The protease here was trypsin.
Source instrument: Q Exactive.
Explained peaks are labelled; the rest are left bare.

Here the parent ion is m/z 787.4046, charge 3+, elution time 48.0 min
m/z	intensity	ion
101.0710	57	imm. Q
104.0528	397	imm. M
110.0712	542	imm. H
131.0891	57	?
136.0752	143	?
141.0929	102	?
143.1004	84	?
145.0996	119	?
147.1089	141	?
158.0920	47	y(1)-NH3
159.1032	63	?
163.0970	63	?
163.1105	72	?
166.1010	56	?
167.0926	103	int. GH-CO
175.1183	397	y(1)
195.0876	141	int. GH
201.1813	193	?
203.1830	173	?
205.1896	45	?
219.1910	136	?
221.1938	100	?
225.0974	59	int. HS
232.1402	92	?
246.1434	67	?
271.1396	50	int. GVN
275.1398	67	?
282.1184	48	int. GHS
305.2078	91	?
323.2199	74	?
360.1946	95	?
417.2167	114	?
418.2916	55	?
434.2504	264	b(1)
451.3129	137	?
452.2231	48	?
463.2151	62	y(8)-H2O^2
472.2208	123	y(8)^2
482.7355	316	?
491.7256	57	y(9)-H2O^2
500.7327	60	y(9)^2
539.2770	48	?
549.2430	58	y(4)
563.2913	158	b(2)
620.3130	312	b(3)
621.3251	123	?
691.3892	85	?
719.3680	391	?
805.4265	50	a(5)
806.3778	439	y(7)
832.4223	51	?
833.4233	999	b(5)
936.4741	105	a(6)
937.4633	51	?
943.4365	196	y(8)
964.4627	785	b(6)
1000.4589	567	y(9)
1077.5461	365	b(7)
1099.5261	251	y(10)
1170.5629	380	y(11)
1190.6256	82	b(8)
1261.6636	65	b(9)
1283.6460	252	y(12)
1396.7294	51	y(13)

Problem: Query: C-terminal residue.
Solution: Arginine, written R.

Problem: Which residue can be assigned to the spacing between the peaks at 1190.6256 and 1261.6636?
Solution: Gap 71.0380: alanine (A), residue mass 71.0371.

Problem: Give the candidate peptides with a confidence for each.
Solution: [+304.2054]-EEGVNMIIAVGHSGIQMDR (firm)

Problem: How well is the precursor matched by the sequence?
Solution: m/z (calc) = 787.4050; error = -0.5 ppm.

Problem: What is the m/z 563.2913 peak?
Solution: The identity of the m/z 563.2913 peak is b(2): the first 2 residues (EE), charge 1+.

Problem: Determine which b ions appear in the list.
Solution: b1, b2, b3, b5, b6, b7, b8 and b9.

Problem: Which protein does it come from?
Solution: Snake venom 5'-nucleotidase (T4D_16498, A0A0V1FTI9), residues 203 to 221; number of other genes with the same peptide: 3.